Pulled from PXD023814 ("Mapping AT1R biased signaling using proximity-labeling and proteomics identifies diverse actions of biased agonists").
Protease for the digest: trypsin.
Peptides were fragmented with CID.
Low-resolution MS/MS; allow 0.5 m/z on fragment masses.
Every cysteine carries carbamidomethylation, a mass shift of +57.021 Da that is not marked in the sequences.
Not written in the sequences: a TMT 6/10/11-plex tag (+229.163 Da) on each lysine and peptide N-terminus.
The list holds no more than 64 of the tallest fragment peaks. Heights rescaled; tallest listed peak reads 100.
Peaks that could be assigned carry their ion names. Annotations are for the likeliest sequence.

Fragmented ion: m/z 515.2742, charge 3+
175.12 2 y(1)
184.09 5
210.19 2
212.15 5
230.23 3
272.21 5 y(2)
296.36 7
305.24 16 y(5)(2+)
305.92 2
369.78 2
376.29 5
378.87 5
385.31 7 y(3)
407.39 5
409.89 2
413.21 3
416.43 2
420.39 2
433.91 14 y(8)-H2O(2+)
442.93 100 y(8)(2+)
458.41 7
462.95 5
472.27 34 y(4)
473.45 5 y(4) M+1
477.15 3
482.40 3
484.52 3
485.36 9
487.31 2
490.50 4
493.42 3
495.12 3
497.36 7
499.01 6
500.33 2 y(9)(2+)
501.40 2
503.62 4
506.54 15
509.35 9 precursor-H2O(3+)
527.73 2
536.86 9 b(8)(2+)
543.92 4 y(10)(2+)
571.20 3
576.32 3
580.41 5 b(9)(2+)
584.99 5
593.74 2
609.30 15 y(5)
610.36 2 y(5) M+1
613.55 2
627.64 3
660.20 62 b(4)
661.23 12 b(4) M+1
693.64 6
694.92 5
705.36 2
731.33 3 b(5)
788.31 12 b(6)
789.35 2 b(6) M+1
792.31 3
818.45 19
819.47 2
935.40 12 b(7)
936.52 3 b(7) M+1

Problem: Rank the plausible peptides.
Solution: LDSDAGFHSLPR - 99%

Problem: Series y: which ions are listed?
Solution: y1, y2, y3, y4, y5, y8, y9 and y10.

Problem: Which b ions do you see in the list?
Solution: b4, b5, b6, b7, b8 and b9.

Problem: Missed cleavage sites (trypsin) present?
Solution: Zero.